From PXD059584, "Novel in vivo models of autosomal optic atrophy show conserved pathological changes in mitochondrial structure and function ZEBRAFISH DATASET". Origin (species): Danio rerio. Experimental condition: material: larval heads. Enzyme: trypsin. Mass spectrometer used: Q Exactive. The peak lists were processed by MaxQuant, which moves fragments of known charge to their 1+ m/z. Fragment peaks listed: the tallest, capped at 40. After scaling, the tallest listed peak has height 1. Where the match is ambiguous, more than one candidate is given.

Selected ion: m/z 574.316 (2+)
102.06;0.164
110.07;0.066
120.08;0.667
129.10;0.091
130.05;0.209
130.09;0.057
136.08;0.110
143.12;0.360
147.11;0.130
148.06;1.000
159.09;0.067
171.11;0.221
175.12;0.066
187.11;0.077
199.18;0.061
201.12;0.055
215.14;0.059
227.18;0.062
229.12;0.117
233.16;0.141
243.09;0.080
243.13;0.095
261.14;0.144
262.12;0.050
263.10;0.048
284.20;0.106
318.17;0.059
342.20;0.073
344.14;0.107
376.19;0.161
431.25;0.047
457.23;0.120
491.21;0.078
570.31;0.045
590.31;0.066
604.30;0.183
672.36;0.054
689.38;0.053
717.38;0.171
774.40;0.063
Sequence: IFDVELIGLE (0.99)
Mods: none
Elemental formula: C54H86N10O17
Share of listed intensity explained: 80%
Bond coverage: 6 of 9
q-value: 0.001
Species: Danio rerio
Neutral mass: 1146.617 Da
Peaks accounted for: imm. E (102.06) | imm. F (120.08) | y1-H2O (130.05) | int IG-CO (143.12) | y1 (148.06) | int IG (171.11) | int LI-CO (199.18) | int VE-CO (201.12) | int LI (227.18) | int VE (229.12) | a2 (233.16) | y2-H2O (243.13) | y2 (261.14) | int FD (263.10) | int LIG (284.20) | y3 (318.17) | int VEL (342.20) | int DVE (344.14) | b3 (376.19) | y4 (431.25) | int DVEL (457.23) | int FDVE (491.21) | b5 (604.30) | b6 (717.38)